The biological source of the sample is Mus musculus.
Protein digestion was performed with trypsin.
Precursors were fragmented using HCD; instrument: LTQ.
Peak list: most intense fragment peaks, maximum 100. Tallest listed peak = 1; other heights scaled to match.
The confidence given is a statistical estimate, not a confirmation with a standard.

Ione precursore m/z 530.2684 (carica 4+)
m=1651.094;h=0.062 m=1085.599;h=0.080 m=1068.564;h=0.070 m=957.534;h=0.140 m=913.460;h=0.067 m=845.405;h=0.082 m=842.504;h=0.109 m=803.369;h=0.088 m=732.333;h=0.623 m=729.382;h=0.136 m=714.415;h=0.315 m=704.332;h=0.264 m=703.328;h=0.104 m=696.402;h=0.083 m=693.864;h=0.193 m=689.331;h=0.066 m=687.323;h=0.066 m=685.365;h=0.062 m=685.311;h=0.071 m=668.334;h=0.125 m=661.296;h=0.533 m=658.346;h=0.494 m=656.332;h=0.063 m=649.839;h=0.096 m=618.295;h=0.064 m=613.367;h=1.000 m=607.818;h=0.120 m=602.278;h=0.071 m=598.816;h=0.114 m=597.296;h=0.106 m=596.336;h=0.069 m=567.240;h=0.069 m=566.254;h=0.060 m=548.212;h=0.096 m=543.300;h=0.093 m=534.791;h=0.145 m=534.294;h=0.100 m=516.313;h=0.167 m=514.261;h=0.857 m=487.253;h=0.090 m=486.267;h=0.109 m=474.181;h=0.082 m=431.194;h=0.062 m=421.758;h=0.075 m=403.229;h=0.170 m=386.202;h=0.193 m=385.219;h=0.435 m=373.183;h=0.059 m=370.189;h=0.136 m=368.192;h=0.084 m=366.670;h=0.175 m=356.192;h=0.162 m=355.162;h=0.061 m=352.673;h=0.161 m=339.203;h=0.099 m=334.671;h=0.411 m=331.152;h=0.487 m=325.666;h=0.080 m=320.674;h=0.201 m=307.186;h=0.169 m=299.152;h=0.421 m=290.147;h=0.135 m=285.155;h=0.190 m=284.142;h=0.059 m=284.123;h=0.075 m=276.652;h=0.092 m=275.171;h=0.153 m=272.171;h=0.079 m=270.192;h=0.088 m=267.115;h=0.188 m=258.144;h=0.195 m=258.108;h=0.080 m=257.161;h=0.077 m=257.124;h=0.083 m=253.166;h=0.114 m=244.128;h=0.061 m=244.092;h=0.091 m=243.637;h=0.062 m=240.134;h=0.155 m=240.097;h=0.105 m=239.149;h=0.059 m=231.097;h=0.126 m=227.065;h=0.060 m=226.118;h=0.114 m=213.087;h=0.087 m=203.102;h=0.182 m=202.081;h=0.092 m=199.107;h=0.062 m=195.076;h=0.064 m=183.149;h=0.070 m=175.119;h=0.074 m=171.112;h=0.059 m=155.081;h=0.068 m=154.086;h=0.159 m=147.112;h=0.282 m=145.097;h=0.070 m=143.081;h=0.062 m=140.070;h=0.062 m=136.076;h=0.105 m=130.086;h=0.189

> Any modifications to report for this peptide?
Yes. Modification(s): deamidation on Q4 and oxidation on M5.

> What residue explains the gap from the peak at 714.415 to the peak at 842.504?
Observed 128.089, residue mass 128.095, matched to lysine (K).

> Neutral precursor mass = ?
2117.044 Da; that is (m/z − 1.00728) times 4.

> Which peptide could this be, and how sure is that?
- IRDQ[Deamidated]M[Oxidation]AATEQDKTPLQQK (prob. 98%)

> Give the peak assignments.
613.367 = y5 | 514.261 = b4 | 732.333 = b6 | 661.296 = b5 | 658.346 = y11^2+ | 331.152 = b5^2+ | 385.219 = b3 | 714.415 = y6 | 147.112 = y1 | 258.144 = y2-17 | 386.202 = y3-17 | 693.864 = y12^2+ | 130.086 = y1-17 | 203.102 = internal-TE-28 | 366.670 = b6^2+ | 403.229 = y3 | 307.186 = y5^2+ | 516.313 = y4 | 275.171 = y2 | 534.791 = y9-17^2+ | 957.534 = y8 | 729.382 = y13^2+ | 231.097 = internal-TE | 668.334 = b6-64 | 607.818 = y10^2+ | 598.816 = y10-18^2+ | 253.166 = b2-17 | 486.267 = a4 | 842.504 = y7 | 597.296 = b5-64 | 240.097 = internal-EQ-18 | 534.294 = y9-18^2+ | 339.203 = internal-PLQ | 548.212 = internal-RDQ[Deamidated]M[Oxidation] | 543.300 = y9^2+ | 244.092 = internal-QD | 803.369 = b7 | 270.192 = b2 | 213.087 = internal-TE-18 | 368.192 = b3-17 | 257.124 = internal-QQ | 696.402 = y6-18 | 474.181 = internal-TEQD | 1085.599 = y9 | 258.108 = internal-EQ | 257.161 = y2-18 | 421.758 = y7^2+ | 1068.564 = y9-17 | 596.336 = y5-17 | 143.081 = internal-AA | 199.107 = internal-TP | 244.128 = internal-DK | 171.112 = internal-TP-28

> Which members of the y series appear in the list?
y1, y2, y3, y4, y5, y6, y7, y8, y9, y10, y11, y12 and y13.

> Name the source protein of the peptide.
Sarcoplasmic/endoplasmic reticulum calcium ATPase 1 (Atp2a1, Q8R429), residues 235 to 252.